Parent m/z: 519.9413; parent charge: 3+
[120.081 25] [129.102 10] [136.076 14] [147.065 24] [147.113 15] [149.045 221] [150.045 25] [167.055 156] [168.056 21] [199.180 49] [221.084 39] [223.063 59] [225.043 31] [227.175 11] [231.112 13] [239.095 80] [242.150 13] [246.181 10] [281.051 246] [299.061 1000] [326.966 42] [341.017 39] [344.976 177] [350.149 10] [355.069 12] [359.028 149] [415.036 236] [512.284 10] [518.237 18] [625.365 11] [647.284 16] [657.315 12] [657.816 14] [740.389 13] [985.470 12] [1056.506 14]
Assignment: LLQFANMDLHEVK
Match confidence: high
PTMs: none; Formula: C70H112N18O20S; Monoisotopic mass: 1556.8021 Da; Share of listed intensity explained: 7%; Backbone bonds with an ion: 8 of 12
Annotation: 147.113 [y1+]; 246.181 [y2+]; 512.284 [y4+]; 625.365 [y5+]; 740.389 [y6+]; 985.470 [y8+]; 1056.506 [y9+]; 227.175 [b2+]; 129.102 [y1-H2O+]; 657.315 [y11-H2O++]; 657.816 [y11-NH3++]; 199.180 [a2+]; 120.081 [Imm-F]

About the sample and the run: Species sampled: Arabidopsis thaliana. Two-week-old PRR9:PRR9-GFP seedlings, 5 h blue light; GFP-Trap immunoprecipitation, on-bead trypsin digestion; 20 cm EASY-Spray C18 nanoLC, 75 min gradient; Orbitrap Fusion Lumos DDA with HCD; Proteome Discoverer 2.4 with phosphorylation as variable modification. Recorded for this sample: genotype: PRR9:PRR9-GFP transgenic; material: seedlings; treatment: blue light 40 µmol m-2 s-1; time: 5 h blue light from ZT0 (ZT5); medium: MS medium with 3% sucrose; extract: GFP-Trap immunoprecipitation of PRR9-GFP, on-bead trypsin digest. The digest was prepared with trypsin. Instrument: Orbitrap Fusion Lumos, HCD.